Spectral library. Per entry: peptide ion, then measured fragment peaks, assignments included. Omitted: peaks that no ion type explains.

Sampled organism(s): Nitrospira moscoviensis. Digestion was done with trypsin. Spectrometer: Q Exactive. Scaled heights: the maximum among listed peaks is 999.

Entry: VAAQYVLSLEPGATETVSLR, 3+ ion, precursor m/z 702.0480
mz:158.093 int:115 "y_1-NH3"
mz:171.113 int:229 "b_2"
mz:175.119 int:665 "y_1"
mz:226.119 int:515 "int PGA"
mz:242.150 int:73 "b_3"
mz:271.141 int:204 "int AAQ"
mz:327.169 int:69 "int PGAT"
mz:363.167 int:96 "int AQY"
mz:370.212 int:67 "b_4"
mz:375.237 int:260 "y_3"
mz:474.306 int:130 "y_4"
mz:505.277 int:110 "a_5"
mz:506.774 int:107 "y_10-H2O++"
mz:515.781 int:288 "y_10++"
mz:533.272 int:255 "b_5"
mz:575.355 int:419 "y_5"
mz:632.345 int:109 "b_6"
mz:704.396 int:286 "y_6"
mz:805.442 int:430 "y_7"
mz:814.445 int:116 "b_8-H2O"
mz:876.480 int:210 "y_8"
mz:915.494 int:102 "y_9-H2O"
mz:933.503 int:523 "y_9"
mz:1012.546 int:110 "y_10-H2O"
mz:1030.555 int:999 "y_10"
mz:1141.587 int:67 "y_11-H2O"
mz:1159.599 int:65 "y_11"
Estimated confidence: very high

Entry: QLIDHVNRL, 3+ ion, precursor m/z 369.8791
mz:84.045 int:209 "imm(Q-NH3)"
mz:86.097 int:999 "imm(L/I)"
mz:87.056 int:40 "imm(N)"
mz:101.071 int:70 "a_1"
mz:110.071 int:479 "imm(H)"
mz:112.087 int:89 "imm(R-NH3)"
mz:224.138 int:89 "b_2-H2O"
mz:295.158 int:56 "b_5-H2O++"
mz:319.689 int:253 "y_5++"
mz:363.875 int:37 "precursor-H2O+++"
mz:366.176 int:56 "int IDH"
mz:368.195 int:88 "y_6-H2O++"
mz:377.202 int:176 "y_6++"
mz:402.244 int:225 "y_3"
mz:433.743 int:69 "y_7++"
mz:452.250 int:157 "b_4-H2O"
mz:501.314 int:260 "y_4"
mz:638.366 int:94 "y_5"
mz:753.397 int:69 "y_6"
Estimated confidence: very high

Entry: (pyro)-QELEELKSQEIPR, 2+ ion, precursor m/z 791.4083
mz:175.118 int:180 "y_1"
mz:241.081 int:162 "b_2"
mz:242.186 int:180 "int LK"
mz:243.133 int:438 "int EL"
mz:255.144 int:201 "y_2-NH3"
mz:259.091 int:357 "int EE"
mz:272.169 int:564 "y_2"
mz:326.170 int:136 "a_3"
mz:354.164 int:521 "b_3"
mz:372.175 int:243 "int ELE"
mz:385.257 int:225 "y_3"
mz:429.248 int:159 "y_7++"
mz:483.208 int:315 "b_4"
mz:594.233 int:108 "b_5-H2O"
mz:642.350 int:183 "y_5"
mz:729.386 int:999 "y_6"
mz:857.473 int:710 "y_7"
mz:970.567 int:373 "y_8"
mz:1099.611 int:266 "y_9"
Estimated confidence: very high

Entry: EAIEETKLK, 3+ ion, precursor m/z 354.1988
mz:74.060 int:60 "y_1++"
mz:84.044 int:251 "imm(E-H2O)"
mz:84.081 int:163 "imm(K-NH3)"
mz:86.096 int:999 "imm(L/I)"
mz:102.055 int:217 "a_1"
mz:129.101 int:373 "y_1-H2O"
mz:130.086 int:58 "y_1-NH3"
mz:147.112 int:140 "y_1"
mz:183.076 int:68 "b_2-H2O"
mz:245.172 int:37 "y_4++"
mz:260.195 int:74 "y_2"
mz:287.504 int:22 "y_7+++"
mz:300.688 int:39 "y_5-H2O++"
mz:365.208 int:170 "y_6-H2O++"
mz:388.288 int:26 "y_3"
mz:489.338 int:28 "y_4"
mz:618.375 int:63 "y_5"
mz:747.413 int:78 "y_6"
Estimated confidence: very high